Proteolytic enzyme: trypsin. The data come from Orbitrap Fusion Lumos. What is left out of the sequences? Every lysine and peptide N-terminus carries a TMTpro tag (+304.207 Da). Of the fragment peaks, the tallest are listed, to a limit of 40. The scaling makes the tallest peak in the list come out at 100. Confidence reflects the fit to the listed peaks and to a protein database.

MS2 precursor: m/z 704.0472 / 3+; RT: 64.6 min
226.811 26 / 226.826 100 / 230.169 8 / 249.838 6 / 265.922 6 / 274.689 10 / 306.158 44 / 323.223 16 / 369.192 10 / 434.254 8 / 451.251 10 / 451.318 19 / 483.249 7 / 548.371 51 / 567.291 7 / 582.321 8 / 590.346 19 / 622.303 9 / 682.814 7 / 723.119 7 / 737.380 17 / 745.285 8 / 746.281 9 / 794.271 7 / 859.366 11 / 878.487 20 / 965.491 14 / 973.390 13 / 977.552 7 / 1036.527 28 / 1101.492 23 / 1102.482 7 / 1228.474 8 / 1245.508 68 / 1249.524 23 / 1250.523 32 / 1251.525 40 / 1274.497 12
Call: GIDM[+15.9949]LDAPVSGGEPK (very high)
Error: -3.6 ppm
Intensity explained: 25%
Bonds covered: 8 of 14
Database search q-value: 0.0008
Measured neutral mass: 2109.120 Da
Stretches of unproven order: G1-D3, L5-D6, S10-E13
Assigned peaks:
226.811 26 "?" / 226.826 100 "?" / 230.169 8 "?" / 249.838 6 "?" / 265.922 6 "?" / 274.689 10 "y2²⁺" / 306.158 44 "?" / 323.223 16 "?" / 369.192 10 "?" / 434.254 8 "?" / 451.251 10 "?" / 451.318 19 "y1" / 483.249 7 "?" / 548.371 51 "y2" / 567.291 7 "?" / 582.321 8 "?" / 590.346 19 "b3" / 622.303 9 "?" / 682.814 7 "?" / 723.119 7 "?" / 737.380 17 "b4" / 745.285 8 "?" / 746.281 9 "?" / 794.271 7 "?" / 859.366 11 "?" / 878.487 20 "y6" / 965.491 14 "b6" / 973.390 13 "?" / 977.552 7 "y7" / 1036.527 28 "b7" / 1101.492 23 "?" / 1102.482 7 "?" / 1228.474 8 "?" / 1245.508 68 "?" / 1249.524 23 "?" / 1250.523 32 "?" / 1251.525 40 "?" / 1274.497 12 "?"